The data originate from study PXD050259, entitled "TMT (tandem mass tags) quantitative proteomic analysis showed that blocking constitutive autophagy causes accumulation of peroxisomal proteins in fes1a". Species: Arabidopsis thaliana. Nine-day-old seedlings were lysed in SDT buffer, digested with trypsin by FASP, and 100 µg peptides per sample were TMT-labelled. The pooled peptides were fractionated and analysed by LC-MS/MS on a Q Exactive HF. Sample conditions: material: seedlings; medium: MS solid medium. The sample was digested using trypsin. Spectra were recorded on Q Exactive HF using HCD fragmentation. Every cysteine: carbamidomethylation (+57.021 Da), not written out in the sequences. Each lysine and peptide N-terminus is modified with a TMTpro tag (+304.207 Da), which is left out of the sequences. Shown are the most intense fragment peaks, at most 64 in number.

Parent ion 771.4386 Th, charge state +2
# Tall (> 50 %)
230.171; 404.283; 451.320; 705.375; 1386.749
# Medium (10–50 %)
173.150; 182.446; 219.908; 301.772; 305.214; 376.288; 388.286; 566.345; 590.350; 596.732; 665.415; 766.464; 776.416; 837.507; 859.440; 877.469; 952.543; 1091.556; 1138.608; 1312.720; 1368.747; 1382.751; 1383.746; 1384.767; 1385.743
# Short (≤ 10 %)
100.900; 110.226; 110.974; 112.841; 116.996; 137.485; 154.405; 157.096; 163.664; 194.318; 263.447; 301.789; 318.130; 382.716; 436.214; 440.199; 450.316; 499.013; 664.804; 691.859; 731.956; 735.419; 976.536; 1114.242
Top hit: VGEDATVDK (firm)
PTMs: only the fixed ones | Formula: C54[13C]14H114N12[15N]4O23 | Monoisotopic mass: 1540.8594 Da | Error: +2.1 ppm | Explained intensity: 49% | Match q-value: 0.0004 | Order taken from the database: G2-E3
Assignments:
  305.214 intact tag
  376.288 a1
  404.283 b1
  451.320 y1
  566.345 y2
  590.350 b3
  665.415 y3
  705.375 b4
  766.464 y4
  776.416 b5
  837.507 y5
  859.440 b6-H2O
  877.469 b6
  952.543 y6
  976.536 b7
  1091.556 b8
  1138.608 y8